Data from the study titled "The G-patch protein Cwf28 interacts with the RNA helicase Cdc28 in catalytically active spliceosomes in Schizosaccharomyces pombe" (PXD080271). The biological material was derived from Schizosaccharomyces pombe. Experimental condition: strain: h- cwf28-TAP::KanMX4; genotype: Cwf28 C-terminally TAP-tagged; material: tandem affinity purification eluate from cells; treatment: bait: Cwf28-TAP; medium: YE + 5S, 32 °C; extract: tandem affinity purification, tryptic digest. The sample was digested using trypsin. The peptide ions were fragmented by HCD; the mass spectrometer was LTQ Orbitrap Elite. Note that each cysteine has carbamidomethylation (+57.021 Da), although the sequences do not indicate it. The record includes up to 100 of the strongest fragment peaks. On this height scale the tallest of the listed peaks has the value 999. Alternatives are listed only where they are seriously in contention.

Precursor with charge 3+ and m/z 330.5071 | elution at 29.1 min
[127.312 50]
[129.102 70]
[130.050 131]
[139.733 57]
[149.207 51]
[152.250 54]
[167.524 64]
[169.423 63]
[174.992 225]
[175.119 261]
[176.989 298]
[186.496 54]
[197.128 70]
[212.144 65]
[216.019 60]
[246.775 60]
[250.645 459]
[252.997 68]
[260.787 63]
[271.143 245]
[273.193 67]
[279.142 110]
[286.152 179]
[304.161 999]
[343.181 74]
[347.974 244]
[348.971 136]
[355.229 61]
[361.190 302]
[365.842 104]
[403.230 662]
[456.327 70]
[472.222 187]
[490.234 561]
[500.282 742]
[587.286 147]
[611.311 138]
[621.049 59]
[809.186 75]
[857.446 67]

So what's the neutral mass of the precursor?
988.499 Da, the result of (m/z minus 1.00728) times 3.

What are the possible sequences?
KTMEPVER
Probability: 99%

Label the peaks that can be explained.
- 175.119: y1+
- 197.128: internal PV
- 250.645: y4++
- 286.152: y2-H2O+
- 304.161: y2+
- 343.181: b3-H2O+
- 361.190: b3+
- 403.230: y3+
- 472.222: b4-H2O+
- 490.234: b4+
- 500.282: y4+
- 587.286: b5+
- 611.311: y5-H2O+

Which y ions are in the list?
y1, y2, y3 and y4.

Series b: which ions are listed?
b3, b4 and b5.

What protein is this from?
Probable heat shock protein ssa2 (ssa2, O59855), residues 310 to 317.

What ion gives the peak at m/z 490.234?
You are looking at b4+ at m/z 490.234, which corresponds to the first 4 residues (KTME), charge 1+.